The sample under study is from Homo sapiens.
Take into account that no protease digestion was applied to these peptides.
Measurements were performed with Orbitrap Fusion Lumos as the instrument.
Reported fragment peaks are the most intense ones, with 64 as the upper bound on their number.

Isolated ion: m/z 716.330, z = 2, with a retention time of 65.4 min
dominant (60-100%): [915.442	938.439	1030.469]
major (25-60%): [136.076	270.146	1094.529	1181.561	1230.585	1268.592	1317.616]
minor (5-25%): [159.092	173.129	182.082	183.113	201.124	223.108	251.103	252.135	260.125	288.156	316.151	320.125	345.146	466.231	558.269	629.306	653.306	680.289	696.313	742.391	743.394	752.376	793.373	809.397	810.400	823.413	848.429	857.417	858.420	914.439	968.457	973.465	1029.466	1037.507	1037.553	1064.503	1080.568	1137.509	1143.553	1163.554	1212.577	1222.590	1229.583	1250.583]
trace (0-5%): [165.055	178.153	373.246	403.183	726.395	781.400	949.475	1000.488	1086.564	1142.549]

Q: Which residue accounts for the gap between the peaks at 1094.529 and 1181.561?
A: The match is serine (S): gap 87.032, residue mass 87.032.

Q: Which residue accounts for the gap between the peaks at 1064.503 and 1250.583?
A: The spacing comes out at 186.080. That corresponds to tryptophan (W), residue mass 186.079.

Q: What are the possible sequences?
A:
1. YSSGVDAVREWY (prob. 0.99)

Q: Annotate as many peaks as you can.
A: 136.076 is imm Y, 159.092 is imm W, 182.082 is y1, 223.108 is a2, 251.103 is b2, 320.125 is b3-H2O, 653.306 is y4, 680.289 is b7, 752.376 is y5, 823.413 is y6, 938.439 is y7, 1037.507 is y8, 1064.503 is b10, 1094.529 is y9, 1163.554 is y10-H2O, 1181.561 is y10, 1222.590 is a11, 1250.583 is b11, 1268.592 is y11

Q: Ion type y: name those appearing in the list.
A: y1, y4, y5, y6, y7, y8, y9, y10 and y11.

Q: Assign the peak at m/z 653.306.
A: m/z 653.306: y4, the last 4 residues (REWY), charge 1+.

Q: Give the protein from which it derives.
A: Epithelial sodium channel subunit alpha (SCNN1A, P37088), residues 241 to 252.

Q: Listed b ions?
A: b2, b7, b10 and b11.